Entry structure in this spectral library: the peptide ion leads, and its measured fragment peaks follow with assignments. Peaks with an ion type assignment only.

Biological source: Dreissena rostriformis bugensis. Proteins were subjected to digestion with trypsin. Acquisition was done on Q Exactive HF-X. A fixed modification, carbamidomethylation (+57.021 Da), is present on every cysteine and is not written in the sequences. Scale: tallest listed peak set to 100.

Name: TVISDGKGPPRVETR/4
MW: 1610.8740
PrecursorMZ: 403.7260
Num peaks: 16
173.1285 100 a2
175.1194 21 y1
186.1238 22 GK internal
201.1235 18 b2
276.1667 32 y2
366.2150 8 y10+++
427.7450 10 y7++
433.5652 17 y12+++
456.2559 43 y8++
471.2619 7 y13+++
548.8146 52 y10++
606.3278 28 y11++
640.8374 6 y12-H2O++
641.3364 8 y12-NH3++
649.8431 86 y12++
894.4780 7 y8-NH3
Probability: 99%